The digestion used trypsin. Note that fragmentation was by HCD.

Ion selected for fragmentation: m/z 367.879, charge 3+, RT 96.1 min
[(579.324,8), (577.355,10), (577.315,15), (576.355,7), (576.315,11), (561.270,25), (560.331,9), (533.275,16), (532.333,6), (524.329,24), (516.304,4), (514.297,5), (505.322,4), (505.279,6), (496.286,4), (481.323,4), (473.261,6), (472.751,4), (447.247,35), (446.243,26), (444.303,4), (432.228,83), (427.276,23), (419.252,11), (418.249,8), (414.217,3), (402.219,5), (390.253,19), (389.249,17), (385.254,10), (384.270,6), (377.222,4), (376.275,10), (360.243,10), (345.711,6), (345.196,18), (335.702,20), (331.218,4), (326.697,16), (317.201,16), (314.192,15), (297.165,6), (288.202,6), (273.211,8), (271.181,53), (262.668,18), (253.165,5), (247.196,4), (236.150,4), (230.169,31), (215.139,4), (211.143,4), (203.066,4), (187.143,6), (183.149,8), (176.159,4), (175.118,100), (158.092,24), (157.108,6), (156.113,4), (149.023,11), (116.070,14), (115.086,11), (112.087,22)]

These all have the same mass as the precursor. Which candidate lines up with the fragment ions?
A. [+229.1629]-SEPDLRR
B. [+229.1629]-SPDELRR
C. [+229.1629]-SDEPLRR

Answer: C

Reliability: 99%
Matched peaks:
  112.09 Imm-R-NH3
  157.11 y1-H2O
  158.09 y1-NH3
  175.12 y1
  183.15 int. PL-CO
  211.14 int. PL
  230.17 tag ion
  262.67 y4-NH3²⁺
  271.18 y4²⁺
  314.19 y2-NH3
  317.20 b1
  326.70 y5-H2O²⁺
  331.22 y2
  335.70 y5²⁺
  414.22 b2-H2O
  427.28 y3-NH3
  432.23 b2
  444.30 y3
  496.29 int. EPLR
  524.33 y4-NH3
  533.28 a3
  561.27 b3